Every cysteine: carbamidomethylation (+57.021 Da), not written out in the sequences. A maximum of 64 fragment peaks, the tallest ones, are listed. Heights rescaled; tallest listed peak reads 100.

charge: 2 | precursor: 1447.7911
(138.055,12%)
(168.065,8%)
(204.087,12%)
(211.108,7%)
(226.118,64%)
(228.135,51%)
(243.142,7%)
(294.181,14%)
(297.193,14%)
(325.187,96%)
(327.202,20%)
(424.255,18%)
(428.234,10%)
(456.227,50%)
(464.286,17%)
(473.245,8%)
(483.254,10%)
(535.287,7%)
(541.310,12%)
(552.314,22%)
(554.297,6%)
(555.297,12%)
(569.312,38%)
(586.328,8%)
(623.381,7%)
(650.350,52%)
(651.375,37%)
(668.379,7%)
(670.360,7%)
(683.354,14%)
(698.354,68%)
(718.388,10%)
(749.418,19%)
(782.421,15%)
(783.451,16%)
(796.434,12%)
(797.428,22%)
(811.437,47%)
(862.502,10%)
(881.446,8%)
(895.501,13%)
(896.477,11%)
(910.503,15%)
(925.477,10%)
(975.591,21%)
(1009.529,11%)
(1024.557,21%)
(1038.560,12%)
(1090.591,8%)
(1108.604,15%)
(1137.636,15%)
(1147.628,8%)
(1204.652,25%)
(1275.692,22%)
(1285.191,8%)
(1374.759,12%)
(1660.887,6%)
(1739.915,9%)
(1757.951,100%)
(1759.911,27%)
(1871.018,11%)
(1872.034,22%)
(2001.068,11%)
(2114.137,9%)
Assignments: 294.18 (y2), 464.29 (y4), 650.35 (y6), 749.42 (y7), 862.50 (y8), 975.59 (y9), 1147.63 (y11), 1204.65 (y12), 1275.69 (y13), 1374.76 (y14), 1660.89 (y17), 1757.95 (y18), 1871.02 (y19), 228.14 (b2), 327.20 (b3), 424.26 (b4), 552.31 (b5), 651.38 (b6), 782.42 (b7), 895.50 (b8), 1024.56 (b9), 1137.64 (b10), 1739.92 (y18-H2O), 211.11 (b2-NH3), 535.29 (b5-NH3), 226.12 (internal PQ), 325.19 (internal QVP), 456.23 (internal PQVM), 473.25 (internal VMLE), 483.25 (internal PGTQV), 554.30 (internal PGTQVA), 569.31 (internal PQVML), 698.35 (internal PQVMLE), 1872.03 (y19 isotope)
Proposed sequence: VQVPQVMLELPGTQVAGGDLLVGEGIFK
Confidence: firm, 99%
Modified residues: none
Mass error: +1.8 ppm
Backbone bonds with an ion: 20 of 27
Protein match: Periaxin (Prx, O55103)
Taxon: Mus musculus
Residues whose order the peaks leave open: V1-Q2, G12-Q14, G18-D19, G23-E24, G25-I26, F27-K28

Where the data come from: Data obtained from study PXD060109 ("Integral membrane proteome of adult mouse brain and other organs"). Material from Mus musculus was analysed. Sample conditions: genotype: wild type; material: skeletal muscle; extract: integral membrane fraction (carbonate-extracted); time: adult. The digestion used trypsin.